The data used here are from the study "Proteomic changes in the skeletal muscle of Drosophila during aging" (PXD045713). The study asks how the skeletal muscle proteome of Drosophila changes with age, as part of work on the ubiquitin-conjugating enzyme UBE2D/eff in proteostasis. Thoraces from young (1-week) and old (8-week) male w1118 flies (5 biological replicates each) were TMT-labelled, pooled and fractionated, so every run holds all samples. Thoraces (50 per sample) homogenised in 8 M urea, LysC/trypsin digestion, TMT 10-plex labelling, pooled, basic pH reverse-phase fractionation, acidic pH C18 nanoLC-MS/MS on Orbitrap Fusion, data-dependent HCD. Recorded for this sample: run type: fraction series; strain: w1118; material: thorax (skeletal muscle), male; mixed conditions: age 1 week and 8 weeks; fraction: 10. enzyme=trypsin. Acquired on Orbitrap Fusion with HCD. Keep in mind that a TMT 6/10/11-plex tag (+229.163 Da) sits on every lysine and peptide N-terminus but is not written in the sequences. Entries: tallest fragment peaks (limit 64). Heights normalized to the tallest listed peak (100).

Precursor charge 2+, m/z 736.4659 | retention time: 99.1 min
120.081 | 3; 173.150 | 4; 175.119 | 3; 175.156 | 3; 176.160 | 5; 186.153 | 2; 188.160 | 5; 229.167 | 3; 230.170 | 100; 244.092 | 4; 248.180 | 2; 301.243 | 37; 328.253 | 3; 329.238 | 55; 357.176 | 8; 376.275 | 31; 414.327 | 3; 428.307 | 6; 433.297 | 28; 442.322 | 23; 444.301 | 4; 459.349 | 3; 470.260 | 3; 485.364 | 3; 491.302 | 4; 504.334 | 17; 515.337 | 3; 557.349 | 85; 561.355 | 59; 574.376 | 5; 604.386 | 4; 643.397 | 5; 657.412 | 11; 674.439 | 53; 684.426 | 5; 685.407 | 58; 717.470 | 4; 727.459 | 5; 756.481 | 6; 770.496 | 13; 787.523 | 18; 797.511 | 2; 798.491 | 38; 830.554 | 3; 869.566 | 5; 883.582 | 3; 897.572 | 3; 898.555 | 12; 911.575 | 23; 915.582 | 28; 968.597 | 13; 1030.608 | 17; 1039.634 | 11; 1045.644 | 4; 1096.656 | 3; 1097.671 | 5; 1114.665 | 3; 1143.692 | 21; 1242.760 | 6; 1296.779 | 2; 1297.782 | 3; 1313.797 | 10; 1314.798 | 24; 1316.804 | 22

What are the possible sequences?
VLDQILGAGK
Reliability: 99%
Next best: none close

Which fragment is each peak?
{"whole tag": 230.170, "DQ internal": 244.092, "a1": 301.243, "b1": 329.238, "LDQ internal": 357.176, "y1": 376.275, "a2": 414.327, "y2": 433.297, "b2": 442.322, "LDQI internal": 470.260, "y3": 504.334, "b3": 557.349, "y4": 561.355, "y5-NH3": 657.412, "y5": 674.439, "b4": 685.407, "precursor-H2O++": 727.459, "y6-NH3": 770.496, "y6": 787.523, "b5": 798.491, "a6": 883.582, "y7-NH3": 898.555, "b6": 911.575, "y7": 915.582, "b7": 968.597, "y8": 1030.608, "b8": 1039.634, "b9": 1096.656, "y9": 1143.692}

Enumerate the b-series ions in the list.
b1, b2, b3, b4, b5, b6, b7, b8 and b9.

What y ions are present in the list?
y1, y2, y3, y4, y5, y6, y7, y8 and y9.

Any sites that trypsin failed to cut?
Zero missed sites.